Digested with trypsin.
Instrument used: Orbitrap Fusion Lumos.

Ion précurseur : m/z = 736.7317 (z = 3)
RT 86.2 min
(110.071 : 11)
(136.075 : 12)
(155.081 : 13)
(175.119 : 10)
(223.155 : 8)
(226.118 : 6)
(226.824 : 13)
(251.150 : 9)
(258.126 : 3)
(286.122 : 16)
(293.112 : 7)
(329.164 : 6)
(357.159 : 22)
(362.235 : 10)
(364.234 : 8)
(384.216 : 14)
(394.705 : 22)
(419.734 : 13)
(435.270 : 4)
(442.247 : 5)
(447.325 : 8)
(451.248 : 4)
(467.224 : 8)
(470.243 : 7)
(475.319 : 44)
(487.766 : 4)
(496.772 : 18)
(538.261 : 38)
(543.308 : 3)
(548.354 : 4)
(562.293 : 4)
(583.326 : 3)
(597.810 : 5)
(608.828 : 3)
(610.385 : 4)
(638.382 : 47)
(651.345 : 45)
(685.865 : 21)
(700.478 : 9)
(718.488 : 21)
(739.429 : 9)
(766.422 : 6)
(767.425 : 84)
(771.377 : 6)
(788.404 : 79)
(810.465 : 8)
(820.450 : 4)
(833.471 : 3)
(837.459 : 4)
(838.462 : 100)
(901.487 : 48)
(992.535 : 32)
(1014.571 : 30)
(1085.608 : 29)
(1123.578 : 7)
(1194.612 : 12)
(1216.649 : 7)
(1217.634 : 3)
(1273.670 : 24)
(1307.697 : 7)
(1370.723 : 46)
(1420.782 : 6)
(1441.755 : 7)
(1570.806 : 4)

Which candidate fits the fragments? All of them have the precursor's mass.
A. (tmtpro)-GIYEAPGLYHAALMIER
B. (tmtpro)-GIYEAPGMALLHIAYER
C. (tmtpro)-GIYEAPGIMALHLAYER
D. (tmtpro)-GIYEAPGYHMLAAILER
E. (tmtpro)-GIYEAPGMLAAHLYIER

Choose B, (tmtpro)-GIYEAPGMALLHIAYER. Matched b and y fragment ions: 14 for A, 28 for B, 23 for C, 14 for D and 20 for E.

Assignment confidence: near certain
Peak labels: 110.071 H immonium | 136.075 Y immonium | 155.081 int. PG | 175.119 y(1) | 223.155 int. LH-CO | 226.118 int. APG | 251.150 int. LH | 286.122 int. PGM | 293.112 int. YE | 357.159 int. APGM | 362.235 b(1) | 364.234 int. LLH | 394.705 y(6)^2 | 435.270 int. ALLH | 442.247 y(7)-H2O^2 | 447.325 a(2) | 451.248 y(7)^2 | 467.224 y(3) | 470.243 int. PGMAL | 475.319 b(2) | 538.261 y(4) | 543.308 y(9)^2 | 583.326 int. PGMALL | 608.828 y(10)^2 | 610.385 a(3) | 638.382 b(3) | 651.345 y(5) | 685.865 y(12)^2 | 739.429 a(4) | 767.425 b(4) | 771.377 y(6)-NH3 | 788.404 y(6) | 810.465 a(5) | 820.450 b(5)-H2O | 838.462 b(5) | 901.487 y(7) | 992.535 b(7) | 1014.571 y(8) | 1085.608 y(9) | 1123.578 b(8) | 1194.612 b(9) | 1216.649 y(10) | 1273.670 y(11) | 1307.697 b(10) | 1370.723 y(12) | 1420.782 b(11) | 1441.755 y(13) | 1570.806 y(14)